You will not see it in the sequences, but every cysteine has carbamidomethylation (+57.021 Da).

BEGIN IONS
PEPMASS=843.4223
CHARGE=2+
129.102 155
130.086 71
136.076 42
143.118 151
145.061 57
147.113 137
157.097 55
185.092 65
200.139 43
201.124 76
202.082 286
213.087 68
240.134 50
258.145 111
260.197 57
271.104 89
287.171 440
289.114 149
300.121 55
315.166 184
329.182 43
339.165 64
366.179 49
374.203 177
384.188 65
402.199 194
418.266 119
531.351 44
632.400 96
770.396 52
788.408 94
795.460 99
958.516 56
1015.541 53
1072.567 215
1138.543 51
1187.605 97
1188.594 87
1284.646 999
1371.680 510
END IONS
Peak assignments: 1284.646 [y12], 1371.680 [y13], 287.171 [a4], 202.082 [b3], 1072.567 [y10], 402.199 [b5], 315.166 [b4], 374.203 [a5], 129.102 [y1-H2O], 147.113 [y1], 418.266 [y4], 258.145 [int(GIS)], 795.460 [y7], 1187.605 [y11], 632.400 [y6], 201.124 [int(IS)], 130.086 [y1-NH3], 213.087 [int(PD)], 384.188 [b5-H2O], 185.092 [int(SP)], 260.197 [y2], 145.061 [b2], 958.516 [y8], 300.121 [int(SPD)], 157.097 [int(SP-CO)], 1015.541 [y9], 240.134 [int(GIS-H2O)], 531.351 [y5], 136.076 [Y immonium]
Suggested sequence: SGGISPDGGYYTLSAIK [almost certain]
Formula: C75H116N18O26; Error: -0.5 ppm; Intensity explained: 84%; Cleavages seen: 14 of 16; Protein match: Uncharacterized protein (BRADI_3g37130v3, A0A2K2D1N3); Order taken from the database: S1-G2, S14-A15

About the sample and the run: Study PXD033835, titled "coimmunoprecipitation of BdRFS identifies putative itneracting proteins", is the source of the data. Sampled organism(s): Brachypodium distachyon. The sample: material: leaf; health: healthy; extract: co-immunoprecipitation eluate, in-gel trypsin digest. The protease used was trypsin. Instrument used: Q Exactive HF. Where isotope peaks gave a fragment's charge, it was converted to its singly charged m/z.